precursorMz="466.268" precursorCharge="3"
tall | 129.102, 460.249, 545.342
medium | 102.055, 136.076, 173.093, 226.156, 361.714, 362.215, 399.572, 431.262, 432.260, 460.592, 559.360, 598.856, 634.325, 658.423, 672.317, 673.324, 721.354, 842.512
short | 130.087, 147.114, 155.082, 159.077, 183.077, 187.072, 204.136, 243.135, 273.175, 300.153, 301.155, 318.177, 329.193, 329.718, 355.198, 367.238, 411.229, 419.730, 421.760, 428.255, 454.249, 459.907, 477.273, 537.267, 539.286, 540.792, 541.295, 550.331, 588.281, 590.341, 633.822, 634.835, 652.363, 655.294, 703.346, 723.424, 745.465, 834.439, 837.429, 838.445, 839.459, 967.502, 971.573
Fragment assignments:
| m/z | ion |
|---|---|
| 102.055 | a(1) |
| 129.102 | y(1)-H2O |
| 130.087 | y(1)-NH3 |
| 147.114 | y(1) |
| 173.093 | a(2) |
| 183.077 | b(2)-H2O |
| 273.175 | y(4) 2+ |
| 329.718 | y(5) 2+ |
| 355.198 | internal-PKE |
| 399.572 | y(10) 3+ |
| 421.760 | y(7) 2+ |
| 432.260 | y(3) |
| 460.592 | prec-NH3 3+ |
| 477.273 | y(8)-H2O 2+ |
| 537.267 | b(5)-H2O |
| 539.286 | internal-PKEPS |
| 545.342 | y(4) |
| 550.331 | y(9) 2+ |
| 590.341 | y(10)-NH3 2+ |
| 598.856 | y(10) 2+ |
| 634.325 | b(6)-H2O |
| 658.423 | y(5) |
| 721.354 | b(7)-H2O |
| 745.465 | y(6) |
| 834.439 | b(8)-H2O |
| 842.512 | y(7) |
Peptide matches:
- EAPKEPSLLERK - 0.99
Modified residues: none; Bond coverage: 8 of 11; From protein: Acetyl-CoA decarbonylase/synthase complex subunit alpha (cdhA, Q6LYK6)
Probable second peptide in the scan: KGELEDYKLNGK, charge 3, m/z 465.25; its peaks: y(2) 204.136, y(3) 318.177, b(4) 428.255, y(4) 431.262, y(5) 559.360

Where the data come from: The study covers Nitratidesulfovibrio vulgaris str. Hildenborough and Methanococcus maripaludis S2. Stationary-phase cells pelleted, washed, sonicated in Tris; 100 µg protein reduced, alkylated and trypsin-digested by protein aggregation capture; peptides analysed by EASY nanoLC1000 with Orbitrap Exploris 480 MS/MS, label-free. Sample conditions: treatment: monoculture; material: whole cells; medium: CCMA medium, anaerobic, 37 °C; time: stationary phase. For digestion, trypsin was used. Instrument: Orbitrap Exploris 480, HCD.